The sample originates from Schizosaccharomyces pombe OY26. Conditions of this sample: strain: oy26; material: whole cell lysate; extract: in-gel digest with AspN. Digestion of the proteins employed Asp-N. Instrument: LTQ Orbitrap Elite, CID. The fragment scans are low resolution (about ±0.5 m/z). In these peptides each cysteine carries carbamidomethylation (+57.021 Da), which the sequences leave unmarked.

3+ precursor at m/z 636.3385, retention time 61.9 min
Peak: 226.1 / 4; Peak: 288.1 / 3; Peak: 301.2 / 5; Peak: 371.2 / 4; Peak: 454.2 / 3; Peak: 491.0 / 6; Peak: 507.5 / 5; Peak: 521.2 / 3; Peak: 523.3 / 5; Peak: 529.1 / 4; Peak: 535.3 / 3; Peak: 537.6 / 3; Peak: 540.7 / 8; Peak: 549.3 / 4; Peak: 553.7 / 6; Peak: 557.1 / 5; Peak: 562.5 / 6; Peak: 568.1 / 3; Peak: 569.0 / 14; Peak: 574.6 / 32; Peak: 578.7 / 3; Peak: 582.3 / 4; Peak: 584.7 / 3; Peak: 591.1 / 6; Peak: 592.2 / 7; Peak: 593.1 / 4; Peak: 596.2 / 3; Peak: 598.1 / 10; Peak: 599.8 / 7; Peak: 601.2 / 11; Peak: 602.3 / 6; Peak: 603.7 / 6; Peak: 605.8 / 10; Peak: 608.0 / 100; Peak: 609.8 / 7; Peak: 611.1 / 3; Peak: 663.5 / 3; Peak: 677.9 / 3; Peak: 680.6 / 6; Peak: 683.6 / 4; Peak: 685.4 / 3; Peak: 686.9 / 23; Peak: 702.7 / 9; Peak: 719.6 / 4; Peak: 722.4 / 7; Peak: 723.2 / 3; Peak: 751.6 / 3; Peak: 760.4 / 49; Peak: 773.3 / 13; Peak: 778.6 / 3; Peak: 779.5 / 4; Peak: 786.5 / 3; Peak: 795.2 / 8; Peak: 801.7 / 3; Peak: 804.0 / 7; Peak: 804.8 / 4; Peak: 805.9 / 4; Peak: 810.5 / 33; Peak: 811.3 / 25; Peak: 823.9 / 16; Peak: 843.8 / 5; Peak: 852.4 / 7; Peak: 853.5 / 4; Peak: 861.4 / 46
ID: DATTFEYVKNRPLAPKG
Probability correct: 99%
Calculated monoisotopic mass: 1905.9949 Da; Matched intensity: 31%; Observed mass: 1905.994 Da
Fragment ions: 288.1: b3; 301.2: y3; 540.7: y10++ or y14+++; 574.6: y15+++; 582.3: y6; 598.1: y16+++; 760.4: y13++; 810.5: y14++; 861.4: y15++